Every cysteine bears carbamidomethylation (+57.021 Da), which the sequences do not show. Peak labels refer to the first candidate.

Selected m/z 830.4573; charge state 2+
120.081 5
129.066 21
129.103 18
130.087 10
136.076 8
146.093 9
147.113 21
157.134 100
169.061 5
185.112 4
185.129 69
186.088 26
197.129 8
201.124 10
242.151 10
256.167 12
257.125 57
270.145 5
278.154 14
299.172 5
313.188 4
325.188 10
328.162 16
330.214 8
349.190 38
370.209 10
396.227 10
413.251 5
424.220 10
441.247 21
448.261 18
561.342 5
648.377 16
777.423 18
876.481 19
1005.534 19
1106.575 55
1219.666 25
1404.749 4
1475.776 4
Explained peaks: 147.113 [y1 +K], 278.154 [y2 +M], 349.190 [y3 +A], 448.261 [y4 +V], 561.342 [y5 +L], 648.377 [y6 +S], 777.423 [y7 +E], 876.481 [y8 +V], 1005.534 [y9 +E], 1106.575 [y10 +T], 1219.666 [y11 +L], 1404.749 [y13 +GQ], 1475.776 [y14 +A], 185.129 [b2 +AI], 256.167 [b3 +A], 313.188 [b4 +G], 441.247 [b5 +Q], 129.103 [y1-H2O], 130.087 [y1-NH3], 424.220 [b5-NH3], 157.134 [a2], 413.251 [a5], 129.066 [int AG], 186.088 [int GQ], 201.124 [int SL], 242.151 [int QL], 257.125 [int AGQ], 299.172 [int GQL], 370.209 [int IAGQ]
Suggested sequence: AIAGQLTEVESLVAMK (prob. 90%)
Modified residues: none
Chemical formula: C72H126N18O24S
Calculated monoisotopic mass: 1658.8913 Da
Mass error: +5.3 ppm
Bonds covered: 14 of 15
Protein: NADH-ubiquinone oxidoreductase 78 kDa subunit, mitochondrial (SMACR_02450, A0A8S8ZSA0)
Species: Sordaria macrospora
Measured neutral mass: 1658.900 Da
Order not fixed by the main ion series: A1-I2

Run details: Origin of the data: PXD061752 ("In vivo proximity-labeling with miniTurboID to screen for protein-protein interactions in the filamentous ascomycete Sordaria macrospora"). The sample originates from Sordaria macrospora. Sample details: material: mycelium, biotin affinity-enriched proteins; medium: Biomalt maize medium. Proteolysis: trypsin. Data acquired on Q Exactive HF. Peaks come from MaxQuant's processed lists, in which most multiply charged fragments are given as 1+.